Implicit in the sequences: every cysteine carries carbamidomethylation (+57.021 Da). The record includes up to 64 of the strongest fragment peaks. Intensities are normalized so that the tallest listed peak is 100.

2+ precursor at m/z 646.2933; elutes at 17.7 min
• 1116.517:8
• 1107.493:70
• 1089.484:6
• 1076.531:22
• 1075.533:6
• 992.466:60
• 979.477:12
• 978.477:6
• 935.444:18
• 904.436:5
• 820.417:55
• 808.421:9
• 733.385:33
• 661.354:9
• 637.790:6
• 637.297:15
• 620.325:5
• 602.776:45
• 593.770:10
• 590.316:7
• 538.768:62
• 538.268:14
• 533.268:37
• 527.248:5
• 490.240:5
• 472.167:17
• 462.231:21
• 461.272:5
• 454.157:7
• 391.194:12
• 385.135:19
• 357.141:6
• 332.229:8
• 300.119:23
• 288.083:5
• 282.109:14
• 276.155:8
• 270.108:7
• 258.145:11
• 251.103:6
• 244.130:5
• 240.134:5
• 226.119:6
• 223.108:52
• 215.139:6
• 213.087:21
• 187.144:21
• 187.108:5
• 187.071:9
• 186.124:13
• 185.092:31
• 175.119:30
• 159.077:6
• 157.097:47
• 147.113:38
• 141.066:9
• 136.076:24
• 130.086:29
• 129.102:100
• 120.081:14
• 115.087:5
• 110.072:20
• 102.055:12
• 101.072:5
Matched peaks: y1 = 175.12, y3 = 391.19, y4 = 462.23, y5 = 533.27, y7 = 733.39, y8 = 820.42, y9 = 935.44, y10 = 992.47, y11 = 1107.49, y12++ = 602.78, b2 = 185.09, b3 = 300.12, b4 = 357.14, b5 = 472.17, y11-H2O = 1089.48, y12-H2O++ = 593.77, b3-H2O = 282.11, b5-H2O = 454.16, a2 = 157.10, internal AS-H2O = 141.07, internal AS = 159.08, internal PD = 213.09, internal PDG = 270.11, internal DGD = 288.08, internal PDGD = 385.14, E immonium = 102.06
Candidates, best first:
1. SPDGDSSLAASER | 99%
Monoisotopic mass: 1290.5688 Da
Precursor mass error: +2.5 ppm
Matched intensity: 51%
Backbone bonds with an ion: 10 of 12
Source protein: Mannose-binding protein C (MBL2, P11226)
Residues: 100-112
Neutral mass: 1290.572 Da
Order not fixed by the main ion series: S7-L8, S11-E12

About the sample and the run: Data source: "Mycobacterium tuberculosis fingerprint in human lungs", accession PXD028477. The study's record names Homo sapiens and Mycobacterium tuberculosis H37Rv. Proof-of-concept study testing whether pulmonary tuberculosis can be diagnosed from exhaled breath condensate (EBC) by detecting Mycobacterium tuberculosis lipids, lipoarabinomannan and proteins. Label-free proteomics compared individual EBCs from smear-positive adult TB patients and culture- or smear-positive children with healthy adults, healthy children and adults with bacterial pneumonia, and followed some children during anti-TB treatment. The sample: material: exhaled breath condensate; extract: total protein, trypsin digest. Proteins were digested with trypsin. MS used: Q Exactive HF-X.